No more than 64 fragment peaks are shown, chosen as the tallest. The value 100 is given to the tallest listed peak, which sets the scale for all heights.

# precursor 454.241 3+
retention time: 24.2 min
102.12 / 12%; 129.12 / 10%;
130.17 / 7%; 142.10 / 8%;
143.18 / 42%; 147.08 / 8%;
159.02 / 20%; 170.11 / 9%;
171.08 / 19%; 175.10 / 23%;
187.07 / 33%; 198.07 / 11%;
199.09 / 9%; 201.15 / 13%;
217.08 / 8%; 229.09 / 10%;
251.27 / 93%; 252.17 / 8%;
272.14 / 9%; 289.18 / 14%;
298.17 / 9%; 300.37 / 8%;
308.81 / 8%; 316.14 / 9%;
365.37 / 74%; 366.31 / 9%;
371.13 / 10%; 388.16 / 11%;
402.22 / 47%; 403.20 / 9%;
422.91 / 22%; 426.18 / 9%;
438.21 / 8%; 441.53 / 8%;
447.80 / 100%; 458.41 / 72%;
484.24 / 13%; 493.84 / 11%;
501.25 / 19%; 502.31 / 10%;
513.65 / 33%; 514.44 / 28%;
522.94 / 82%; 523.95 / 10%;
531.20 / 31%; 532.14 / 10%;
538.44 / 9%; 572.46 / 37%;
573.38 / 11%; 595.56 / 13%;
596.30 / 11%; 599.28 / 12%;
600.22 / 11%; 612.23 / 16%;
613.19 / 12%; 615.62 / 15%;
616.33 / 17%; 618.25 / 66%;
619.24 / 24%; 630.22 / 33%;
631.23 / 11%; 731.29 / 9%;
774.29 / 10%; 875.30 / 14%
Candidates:
1. ESVGKQATGEVAGK (very likely)
Chemical formula: C56H97N17O22
Monoisotopic mass: 1359.6994 Da
Bonds covered: 5 of 13
Source protein: FERM and PDZ domain-containing protein 3 (FRMPD3, Q5JV73)
Location: 1071-1084
Organism: Homo sapiens
Measured neutral mass: 1359.701 Da
Peak identities: 102.12 = a_1 | 147.08 = y_1 | 217.08 = b_2 | 251.27 = b_5^2+ | 298.17 = b_3-18 | 316.14 = b_3 | 484.24 = b_5-17 | 501.25 = b_5 | 612.23 = b_6-17 | 616.33 = y_13^2+

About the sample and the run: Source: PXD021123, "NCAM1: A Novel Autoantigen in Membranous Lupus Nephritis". The sample was obtained from Homo sapiens. Protease: trypsin. The instrument used was Orbitrap Fusion Lumos. MS2 resolution: low (0.5 m/z tolerance).